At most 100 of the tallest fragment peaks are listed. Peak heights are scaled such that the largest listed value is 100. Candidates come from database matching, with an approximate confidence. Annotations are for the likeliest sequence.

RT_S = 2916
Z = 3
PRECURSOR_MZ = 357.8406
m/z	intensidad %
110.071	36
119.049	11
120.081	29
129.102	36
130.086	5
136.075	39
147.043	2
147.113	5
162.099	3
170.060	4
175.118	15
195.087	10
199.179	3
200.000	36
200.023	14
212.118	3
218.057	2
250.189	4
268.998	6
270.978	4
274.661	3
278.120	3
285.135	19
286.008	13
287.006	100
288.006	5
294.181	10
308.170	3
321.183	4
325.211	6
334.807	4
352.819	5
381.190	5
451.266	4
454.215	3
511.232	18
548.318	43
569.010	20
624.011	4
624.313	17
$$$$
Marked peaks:
mz,ion
147.113,y1
294.181,y2
454.215,y3
511.232,y4
624.313,y5
381.190,y6^2+
129.102,y1-H2O
130.086,y1-NH3
308.170,internal-HIG
110.071,imm(H)
120.081,imm(F)
136.075,imm(Y)
Putative peptide: YFHIGC[Carbamidomethyl]FK [very strong]
Modified residues: carbamidomethylation on C6
Precursor mass error: -0.7 ppm
Matched intensity: 37%
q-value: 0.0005
Protein's organism: Apis mellifera
Measured neutral mass: 1070.500 Da

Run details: The sample is from Apis mellifera. Digestion was done with trypsin. Instrument of acquisition: Q Exactive.